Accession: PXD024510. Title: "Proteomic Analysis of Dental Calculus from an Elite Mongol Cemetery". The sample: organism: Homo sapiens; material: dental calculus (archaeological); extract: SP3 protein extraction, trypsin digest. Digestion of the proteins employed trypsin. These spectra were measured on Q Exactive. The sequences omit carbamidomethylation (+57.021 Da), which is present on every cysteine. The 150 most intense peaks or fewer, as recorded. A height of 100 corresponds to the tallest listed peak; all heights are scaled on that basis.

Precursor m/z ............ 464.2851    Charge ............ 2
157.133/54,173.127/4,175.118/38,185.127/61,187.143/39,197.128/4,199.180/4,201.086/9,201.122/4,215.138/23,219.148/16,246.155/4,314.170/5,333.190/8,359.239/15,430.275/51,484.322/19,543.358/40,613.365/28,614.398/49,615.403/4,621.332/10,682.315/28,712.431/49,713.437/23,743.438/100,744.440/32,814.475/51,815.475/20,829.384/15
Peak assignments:
157.133 → a2
175.118 → y1
185.127 → b2
201.086 → int. AE
314.170 → b3
359.239 → y3
430.275 → y4
543.358 → y5
614.398 → y6
615.403 → y6 iso1
743.438 → y7
744.440 → y7 iso1
814.475 → y8
815.475 → y8 iso1
Proposed peptide: LAEALAALR (high, 99%)
Elemental formula: C41H74N12O12 | Monoisotopic mass: 926.5549 Da | Precursor error: +0.8 ppm | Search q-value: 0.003 | Residues whose order the peaks leave open: A7-L8